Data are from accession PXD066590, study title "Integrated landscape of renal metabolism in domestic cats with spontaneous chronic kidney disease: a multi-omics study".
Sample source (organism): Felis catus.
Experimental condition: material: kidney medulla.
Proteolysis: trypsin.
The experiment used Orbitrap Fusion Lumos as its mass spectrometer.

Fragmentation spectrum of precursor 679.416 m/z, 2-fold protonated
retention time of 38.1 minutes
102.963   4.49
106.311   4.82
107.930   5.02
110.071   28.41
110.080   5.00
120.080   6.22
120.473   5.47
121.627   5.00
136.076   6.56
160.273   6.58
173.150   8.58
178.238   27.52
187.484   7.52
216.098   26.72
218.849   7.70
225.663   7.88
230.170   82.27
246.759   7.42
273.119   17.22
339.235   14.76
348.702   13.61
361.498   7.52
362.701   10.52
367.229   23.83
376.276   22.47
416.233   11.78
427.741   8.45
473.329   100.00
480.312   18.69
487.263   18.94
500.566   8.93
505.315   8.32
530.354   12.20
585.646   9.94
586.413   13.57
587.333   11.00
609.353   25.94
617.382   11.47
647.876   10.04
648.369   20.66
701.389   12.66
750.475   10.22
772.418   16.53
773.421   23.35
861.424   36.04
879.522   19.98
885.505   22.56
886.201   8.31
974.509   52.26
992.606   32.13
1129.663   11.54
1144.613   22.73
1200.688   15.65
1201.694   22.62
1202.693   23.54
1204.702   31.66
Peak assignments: 110.071: immonium H | 136.076: immonium Y | 230.170: whole tag | 339.235: a1 | 367.229: b1 | 376.276: y1 | 473.329: y2 | 480.312: b2 | 586.413: y3 | 609.353: b3 | 772.418: b4 | 885.505: b5
Call: [TMT6plex]-HLEYLPK[TMT6plex] (confident, 99%)
Monoisotopic mass: 1356.8171 Da; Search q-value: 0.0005; Source protein: Acyl-coenzyme A oxidase (ACOX3, A0ABI7Z2U2); Protein positions: 140-146; Precursor neutral mass: 1356.817 Da; Order taken from the database: none